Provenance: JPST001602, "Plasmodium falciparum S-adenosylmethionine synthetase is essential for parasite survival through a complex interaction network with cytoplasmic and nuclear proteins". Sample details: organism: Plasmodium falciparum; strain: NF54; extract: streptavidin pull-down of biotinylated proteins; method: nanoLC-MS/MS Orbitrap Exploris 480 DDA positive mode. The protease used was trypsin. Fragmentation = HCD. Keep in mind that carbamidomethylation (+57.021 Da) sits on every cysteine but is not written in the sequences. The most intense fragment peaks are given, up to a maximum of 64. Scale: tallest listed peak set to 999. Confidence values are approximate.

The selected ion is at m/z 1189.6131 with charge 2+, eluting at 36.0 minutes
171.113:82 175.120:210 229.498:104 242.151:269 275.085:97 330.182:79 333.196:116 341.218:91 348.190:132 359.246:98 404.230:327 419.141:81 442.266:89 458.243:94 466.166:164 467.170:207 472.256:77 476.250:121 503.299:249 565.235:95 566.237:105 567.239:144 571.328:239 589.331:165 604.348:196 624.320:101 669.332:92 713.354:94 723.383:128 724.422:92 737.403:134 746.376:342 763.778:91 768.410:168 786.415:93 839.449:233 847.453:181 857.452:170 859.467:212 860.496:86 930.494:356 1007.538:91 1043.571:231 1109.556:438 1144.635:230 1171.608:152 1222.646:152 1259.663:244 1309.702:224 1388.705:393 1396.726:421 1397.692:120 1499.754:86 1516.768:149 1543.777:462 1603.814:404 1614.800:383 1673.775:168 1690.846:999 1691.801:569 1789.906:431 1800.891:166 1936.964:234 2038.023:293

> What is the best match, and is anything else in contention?
GLAVTFVSSQEDTLALNEVQTR
Confidence: very strong, 99%

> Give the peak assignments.
171.113	b2
175.120	y1
242.151	b3
330.182	VTF-H2O internal
341.218	b4
348.190	VTF internal
404.230	y3
442.266	b5
503.299	y4
571.328	b6-H2O
589.331	b6
746.376	y6
859.467	y7
930.494	y8
1043.571	y9
1144.635	y10
1259.663	y11
1388.705	y12
1499.754	y13-NH3
1516.768	y13
1603.814	y14
1673.775	y15-NH3
1690.846	y15
1789.906	y16
1936.964	y17
2038.023	y18
Likely interfering peptide: NCGSCWAFSSIGSVESQYAIR/2 at m/z 1190.03, with y10 1109.556, y11 1222.646, y14 1543.777, y16 1800.891